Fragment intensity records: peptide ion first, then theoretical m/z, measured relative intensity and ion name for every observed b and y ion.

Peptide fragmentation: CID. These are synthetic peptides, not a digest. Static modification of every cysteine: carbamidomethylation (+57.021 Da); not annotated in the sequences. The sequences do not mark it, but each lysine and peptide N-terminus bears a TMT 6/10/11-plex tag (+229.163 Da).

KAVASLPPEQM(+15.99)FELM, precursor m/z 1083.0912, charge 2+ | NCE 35
moz 1028.687, intensity 999, ion b6
moz 1137.495, intensity 739, ion y9
moz 952.024, intensity 479, ion b13++
moz 1008.566, intensity 468, ion b14++
moz 915.603, intensity 187, ion b5
moz 887.502, intensity 125, ion b12++
moz 828.571, intensity 114, ion b4
moz 740.450, intensity 73, ion b10++
moz 757.534, intensity 73, ion b3
moz 814.347, intensity 62, ion y6
moz 1351.835, intensity 62, ion b9
moz 813.968, intensity 52, ion b11++
moz 1125.740, intensity 52, ion b7
moz 587.428, intensity 42, ion b1
moz 658.465, intensity 42, ion b2
moz 1040.443, intensity 42, ion y8
moz 1250.580, intensity 42, ion y10
moz 1479.894, intensity 42, ion b10
moz 676.421, intensity 31, ion b9++
moz 943.390, intensity 31, ion y7
moz 563.373, intensity 21, ion b7++
moz 1337.612, intensity 21, ion y11
moz 1408.649, intensity 10, ion y12
moz 1626.929, intensity 10, ion b11

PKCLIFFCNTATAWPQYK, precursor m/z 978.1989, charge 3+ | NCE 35
moz 764.450, intensity 999, ion y4
moz 1085.073, intensity 929, ion b14++
moz 956.515, intensity 649, ion b12++
moz 950.530, intensity 559, ion y5
moz 905.991, intensity 460, ion b11++
moz 992.033, intensity 390, ion b13++
moz 870.472, intensity 310, ion b10++
moz 1070.680, intensity 230, ion b5
moz 957.596, intensity 150, ion b4
moz 376.276, intensity 130, ion y1
moz 762.927, intensity 130, ion b8++
moz 1122.615, intensity 130, ion y7
moz 819.949, intensity 120, ion b9++
moz 1021.567, intensity 100, ion y6
moz 1279.160, intensity 80, ion b17++
moz 1193.652, intensity 70, ion y8
moz 535.843, intensity 60, ion b5++
moz 1045.043, intensity 60, ion y15++
moz 539.339, intensity 50, ion y2
moz 609.378, intensity 50, ion b6++
moz 667.398, intensity 50, ion y3
moz 682.912, intensity 50, ion b7++
moz 342.744, intensity 40, ion b2++
moz 858.424, intensity 40, ion y12++
moz 988.501, intensity 40, ion y14++
moz 1217.748, intensity 40, ion b6
moz 475.768, intensity 30, ion y5++
moz 597.329, intensity 30, ion y8++
moz 1364.817, intensity 30, ion b7
moz 1408.742, intensity 30, ion y10
moz 1524.847, intensity 30, ion b8
moz 1638.890, intensity 30, ion b9
moz 382.729, intensity 20, ion y4++
moz 647.853, intensity 20, ion y9++
moz 704.875, intensity 20, ion y10++
moz 844.512, intensity 20, ion b3
moz 1125.058, intensity 20, ion y16++
moz 1133.599, intensity 20, ion b15++
moz 1197.629, intensity 20, ion b16++
moz 1983.060, intensity 20, ion b13
moz 1715.841, intensity 10, ion y12

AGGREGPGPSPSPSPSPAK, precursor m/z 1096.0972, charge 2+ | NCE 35
moz 912.535, intensity 999, ion y7
moz 728.450, intensity 909, ion y5
moz 544.366, intensity 879, ion y3
moz 1491.800, intensity 879, ion y14
moz 1647.829, intensity 609, ion b16
moz 945.997, intensity 579, ion y18++
moz 1463.744, intensity 579, ion b14
moz 1280.705, intensity 519, ion y11
moz 700.394, intensity 500, ion b5
moz 1279.659, intensity 480, ion b12
moz 1434.779, intensity 420, ion y13
moz 376.276, intensity 350, ion y1
moz 1815.919, intensity 340, ion b18
moz 908.463, intensity 330, ion b18++
moz 917.486, intensity 300, ion y17++
moz 571.351, intensity 250, ion b4
moz 757.415, intensity 240, ion b6
moz 911.490, intensity 240, ion b8
moz 1008.542, intensity 240, ion b9
moz 1620.843, intensity 230, ion y15
moz 1833.966, intensity 190, ion y17
moz 815.482, intensity 170, ion y6
moz 999.567, intensity 170, ion y8
moz 1890.987, intensity 150, ion y18
moz 824.418, intensity 140, ion b16++
moz 1337.726, intensity 130, ion y12
moz 631.398, intensity 100, ion y4
moz 888.976, intensity 80, ion y16++
moz 732.376, intensity 60, ion b14++
moz 1096.620, intensity 60, ion y9
moz 415.250, intensity 50, ion b3
moz 447.313, intensity 50, ion y2
moz 640.856, intensity 50, ion y11++
moz 1183.652, intensity 50, ion y10
moz 1376.712, intensity 50, ion b13
moz 1560.797, intensity 50, ion b15
moz 872.944, intensity 40, ion b17++
moz 1192.627, intensity 40, ion b11
moz 358.229, intensity 30, ion b2
moz 810.925, intensity 30, ion y15++
moz 854.468, intensity 30, ion b7
moz 717.893, intensity 20, ion y13++
moz 746.404, intensity 20, ion y14++
moz 688.860, intensity 10, ion b13++
moz 780.902, intensity 10, ion b15++
moz 1744.882, intensity 10, ion b17
moz 1776.944, intensity 10, ion y16

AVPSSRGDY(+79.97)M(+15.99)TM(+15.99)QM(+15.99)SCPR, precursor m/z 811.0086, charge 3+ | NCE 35
moz 500.275, intensity 999, ion b8++
moz 794.328, intensity 400, ion y6
moz 400.276, intensity 360, ion b2
moz 1016.375, intensity 300, ion y16++
moz 414.250, intensity 270, ion b6++
moz 745.831, intensity 200, ion b11++
moz 802.766, intensity 190, ion y12++
moz 301.207, intensity 170, ion b1
moz 621.789, intensity 160, ion b9++
moz 519.234, intensity 150, ion y4
moz 774.255, intensity 140, ion y11++
moz 883.378, intensity 130, ion b13++
moz 666.270, intensity 110, ion y5
moz 695.307, intensity 110, ion b10++
moz 1432.477, intensity 110, ion y10
moz 272.172, intensity 100, ion y2
moz 716.742, intensity 100, ion y10++
moz 967.849, intensity 100, ion y15++
moz 671.393, intensity 90, ion b5
moz 442.761, intensity 80, ion b7++
moz 584.361, intensity 80, ion b4
moz 1065.909, intensity 80, ion y17++
moz 432.202, intensity 70, ion y3
moz 595.227, intensity 70, ion y9++
moz 999.542, intensity 70, ion b8
moz 1080.427, intensity 70, ion b16++
moz 1000.412, intensity 60, ion b15++
moz 884.515, intensity 50, ion b7
moz 941.364, intensity 50, ion y7
moz 956.896, intensity 50, ion b14++
moz 1042.411, intensity 50, ion y8
moz 924.333, intensity 40, ion y14++
moz 1128.953, intensity 40, ion b17++
moz 471.186, intensity 30, ion y7++
moz 880.817, intensity 30, ion y13++
moz 1604.525, intensity 30, ion y12
moz 497.328, intensity 20, ion b3
moz 521.709, intensity 20, ion y8++
moz 819.349, intensity 20, ion b12++
moz 827.494, intensity 20, ion b6
moz 1189.447, intensity 20, ion y9
moz 1242.572, intensity 20, ion b9
moz 333.639, intensity 10, ion y5++
moz 1547.503, intensity 10, ion y11

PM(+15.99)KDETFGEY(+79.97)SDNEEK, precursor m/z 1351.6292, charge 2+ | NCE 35
moz 748.404, intensity 999, ion y4
moz 946.543, intensity 859, ion b4
moz 1323.702, intensity 330, ion b7
moz 1954.855, intensity 310, ion b12
moz 1379.557, intensity 270, ion y9
moz 1756.715, intensity 230, ion y12
moz 1176.633, intensity 220, ion b6
moz 1075.586, intensity 190, ion b5
moz 1526.625, intensity 190, ion y10
moz 1193.492, intensity 180, ion y7
moz 1627.673, intensity 180, ion y11
moz 1380.723, intensity 160, ion b8
moz 505.318, intensity 150, ion y2
moz 1509.766, intensity 150, ion b9
moz 1115.004, intensity 130, ion y14++
moz 1099.474, intensity 120, ion b14++
moz 831.516, intensity 90, ion b3
moz 863.431, intensity 90, ion y5
moz 950.463, intensity 90, ion y6
moz 1188.521, intensity 90, ion y15++
moz 634.361, intensity 80, ion y3
moz 1839.828, intensity 80, ion b11
moz 1871.742, intensity 80, ion y13
moz 1752.796, intensity 70, ion b10
moz 1322.535, intensity 60, ion y8
moz 977.931, intensity 40, ion b12++
moz 376.276, intensity 30, ion y1
moz 474.258, intensity 30, ion b2
moz 814.340, intensity 30, ion y11++
moz 876.901, intensity 30, ion b10++
moz 878.861, intensity 30, ion y12++
moz 936.375, intensity 30, ion y13++
moz 755.387, intensity 20, ion b9++
moz 690.282, intensity 10, ion y9++
moz 763.816, intensity 10, ion y10++

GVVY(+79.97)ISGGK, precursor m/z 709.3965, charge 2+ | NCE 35
moz 577.351, intensity 999, ion y4
moz 1032.533, intensity 979, ion y7
moz 386.260, intensity 829, ion b2
moz 690.435, intensity 689, ion y5
moz 485.328, intensity 609, ion b3
moz 490.319, intensity 599, ion y3
moz 933.464, intensity 579, ion y6
moz 841.442, intensity 569, ion b5
moz 728.358, intensity 559, ion b4
moz 287.192, intensity 500, ion b1
moz 376.276, intensity 410, ion y1
moz 1042.517, intensity 290, ion b8
moz 1131.601, intensity 270, ion y8
moz 433.297, intensity 260, ion y2
moz 985.496, intensity 200, ion b7
moz 928.474, intensity 190, ion b6

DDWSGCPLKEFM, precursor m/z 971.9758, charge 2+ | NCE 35
moz 823.916, intensity 999, ion b10++
moz 897.450, intensity 589, ion b11++
moz 759.395, intensity 539, ion b9++
moz 460.224, intensity 529, ion b2
moz 993.564, intensity 380, ion y6
moz 1483.728, intensity 380, ion y10
moz 950.388, intensity 280, ion b6
moz 1210.616, intensity 180, ion y8
moz 1297.648, intensity 180, ion y9
moz 783.427, intensity 160, ion y4
moz 1160.524, intensity 120, ion b8
moz 345.197, intensity 110, ion b1
moz 646.303, intensity 110, ion b3
moz 733.335, intensity 100, ion b4
moz 1598.754, intensity 100, ion y11
moz 790.357, intensity 80, ion b5
moz 1153.595, intensity 80, ion y7
moz 896.511, intensity 60, ion y5
moz 1047.440, intensity 20, ion b7

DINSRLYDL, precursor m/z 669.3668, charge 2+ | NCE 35
moz 603.819, intensity 999, ion b8++
moz 546.306, intensity 90, ion b7++
moz 345.197, intensity 60, ion b1
moz 408.232, intensity 60, ion b5++
moz 993.536, intensity 50, ion y8
moz 572.324, intensity 30, ion b3
moz 458.281, intensity 20, ion b2
moz 880.452, intensity 20, ion y7
moz 464.774, intensity 10, ion b6++
moz 659.356, intensity 10, ion b4

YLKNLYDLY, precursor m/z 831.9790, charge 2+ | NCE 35
moz 684.900, intensity 999, ion b7++
moz 741.442, intensity 180, ion b8++
moz 545.855, intensity 80, ion b5++
moz 627.387, intensity 70, ion b6++
moz 489.313, intensity 50, ion b4++
moz 393.234, intensity 20, ion b1
moz 863.576, intensity 20, ion b3
moz 1270.724, intensity 20, ion y8
moz 506.318, intensity 10, ion b2
moz 635.866, intensity 10, ion y8++
moz 977.618, intensity 10, ion b4
moz 1090.703, intensity 10, ion b5
moz 1157.640, intensity 10, ion y7

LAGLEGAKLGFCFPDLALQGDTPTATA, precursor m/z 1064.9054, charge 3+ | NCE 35
moz 1367.238, intensity 999, ion b22++
moz 912.018, intensity 639, ion b13++
moz 1230.690, intensity 529, ion b19++
moz 1166.661, intensity 350, ion b18++
moz 1368.861, intensity 340, ion b10
moz 1110.119, intensity 260, ion b17++
moz 1316.714, intensity 240, ion b21++
moz 838.484, intensity 140, ion b12++
moz 758.469, intensity 130, ion b11++
moz 656.424, intensity 120, ion b9++
moz 1018.058, intensity 120, ion b15++
moz 974.479, intensity 110, ion y10
moz 599.882, intensity 90, ion b8++
moz 861.395, intensity 90, ion y9
moz 1045.516, intensity 90, ion y11
moz 1370.680, intensity 90, ion y14
moz 460.240, intensity 80, ion y5
moz 733.336, intensity 70, ion y8
moz 1074.600, intensity 70, ion b16++
moz 1466.288, intensity 70, ion b24++
moz 1501.807, intensity 70, ion b25++
moz 684.934, intensity 60, ion b10++
moz 1259.201, intensity 60, ion b20++
moz 561.288, intensity 40, ion y6
moz 1176.609, intensity 40, ion y20++
moz 1425.731, intensity 40, ion y26++
moz 1517.748, intensity 40, ion y15
moz 343.254, intensity 30, ion b1
moz 713.440, intensity 30, ion b5
moz 841.498, intensity 30, ion b7
moz 960.544, intensity 30, ion b14++
moz 1240.638, intensity 30, ion y22++
moz 1677.779, intensity 30, ion y16
moz 1158.600, intensity 20, ion y12
moz 1361.702, intensity 20, ion y24++
moz 1390.212, intensity 20, ion y25++
moz 1881.869, intensity 20, ion y18
moz 584.397, intensity 10, ion b4
moz 676.315, intensity 10, ion y7
moz 770.461, intensity 10, ion b6
moz 1212.128, intensity 10, ion y21++
moz 1273.627, intensity 10, ion y13
moz 1305.160, intensity 10, ion y23++
moz 1415.764, intensity 10, ion b23++

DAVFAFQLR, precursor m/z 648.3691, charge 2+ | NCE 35
moz 951.541, intensity 999, ion y8
moz 733.408, intensity 939, ion b5
moz 880.504, intensity 759, ion y7
moz 781.436, intensity 619, ion y6
moz 345.197, intensity 539, ion b1
moz 515.303, intensity 500, ion b3
moz 1008.535, intensity 490, ion b7
moz 416.234, intensity 380, ion b2
moz 662.371, intensity 360, ion b4
moz 634.367, intensity 250, ion y5
moz 1121.619, intensity 220, ion b8
moz 563.330, intensity 110, ion y4
moz 288.203, intensity 50, ion y2
moz 440.756, intensity 40, ion y7++
moz 476.274, intensity 10, ion y8++